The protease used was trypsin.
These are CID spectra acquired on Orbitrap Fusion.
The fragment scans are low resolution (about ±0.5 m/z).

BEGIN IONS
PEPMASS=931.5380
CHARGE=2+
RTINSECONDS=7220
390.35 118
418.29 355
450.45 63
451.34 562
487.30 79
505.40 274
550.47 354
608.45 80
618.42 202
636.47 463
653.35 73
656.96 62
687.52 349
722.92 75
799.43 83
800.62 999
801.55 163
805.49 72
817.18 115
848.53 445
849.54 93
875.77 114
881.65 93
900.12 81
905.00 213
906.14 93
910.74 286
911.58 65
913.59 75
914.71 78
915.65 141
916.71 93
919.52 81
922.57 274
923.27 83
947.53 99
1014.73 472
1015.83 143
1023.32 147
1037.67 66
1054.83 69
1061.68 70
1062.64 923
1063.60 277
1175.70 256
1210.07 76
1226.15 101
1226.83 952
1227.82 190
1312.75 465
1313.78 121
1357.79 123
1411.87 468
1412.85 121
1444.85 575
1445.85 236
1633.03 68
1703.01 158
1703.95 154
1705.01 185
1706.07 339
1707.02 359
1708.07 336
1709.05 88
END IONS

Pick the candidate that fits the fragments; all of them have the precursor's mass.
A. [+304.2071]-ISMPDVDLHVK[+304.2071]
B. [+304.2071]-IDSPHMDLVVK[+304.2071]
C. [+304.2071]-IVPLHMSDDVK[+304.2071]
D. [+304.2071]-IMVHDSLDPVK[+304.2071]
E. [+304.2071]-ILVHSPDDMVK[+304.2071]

A - [+304.2071]-ISMPDVDLHVK[+304.2071]. Matched b and y ions per candidate: 20 for A, 8 for B, 8 for C, 13 for D and 9 for E.

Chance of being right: 0.99
Identified fragments:
390.35  a1
418.29  b1
451.34  y1
487.30  b2-18
505.40  b2
550.47  y2
608.45  a3
618.42  b3-18
636.47  b3
656.96  b9(2+)
687.52  y3
722.92  y10(2+)
800.62  y4
801.55  y4 13C
848.53  b5
849.54  b5 13C
915.65  y5
916.71  y5 13C
922.57  prec-18(2+)
947.53  b6
1014.73  y6
1015.83  y6 13C
1062.64  b7
1063.60  b7 13C
1175.70  b8
1226.83  y8
1227.82  y8 13C
1312.75  b9
1313.78  b9 13C
1357.79  y9
1411.87  b10
1412.85  b10 13C
1444.85  y10
1445.85  y10 13C